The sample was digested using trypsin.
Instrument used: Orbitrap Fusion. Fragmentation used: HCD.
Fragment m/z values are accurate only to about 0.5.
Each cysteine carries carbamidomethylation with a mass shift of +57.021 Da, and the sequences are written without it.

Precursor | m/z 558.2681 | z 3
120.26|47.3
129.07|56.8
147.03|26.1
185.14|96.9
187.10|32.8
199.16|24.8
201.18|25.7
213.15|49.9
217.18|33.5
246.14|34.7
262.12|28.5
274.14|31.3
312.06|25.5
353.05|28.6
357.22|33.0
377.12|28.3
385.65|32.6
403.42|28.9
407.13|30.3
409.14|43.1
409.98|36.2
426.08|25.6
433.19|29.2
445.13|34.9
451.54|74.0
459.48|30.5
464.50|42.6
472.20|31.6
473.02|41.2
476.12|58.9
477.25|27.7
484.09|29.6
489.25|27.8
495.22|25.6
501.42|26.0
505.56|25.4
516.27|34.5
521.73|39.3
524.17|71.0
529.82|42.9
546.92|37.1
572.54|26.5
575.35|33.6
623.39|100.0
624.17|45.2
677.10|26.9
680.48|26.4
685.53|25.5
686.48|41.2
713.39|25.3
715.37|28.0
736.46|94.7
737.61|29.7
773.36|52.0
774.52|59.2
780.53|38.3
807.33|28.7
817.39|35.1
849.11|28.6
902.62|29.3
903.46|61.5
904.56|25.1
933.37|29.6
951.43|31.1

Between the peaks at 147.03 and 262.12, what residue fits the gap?
Gap of 115.09 observed, consistent with residue mass 115.03 for aspartate (D).

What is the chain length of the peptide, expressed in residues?
15 residues long.

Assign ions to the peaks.
147.03 y1
262.12 y2
409.14 y3
524.17 y4
623.39 y5
312.06 y5++
736.46 y6
807.33 y7
951.43 y9
575.35 b11++
129.07 y1-H2O
933.37 y9-H2O
476.12 b4 or y9++
737.61 y6 isotope

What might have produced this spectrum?
VCSEVFGSAIVDFDK
Confidence: 98%

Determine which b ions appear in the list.
b11.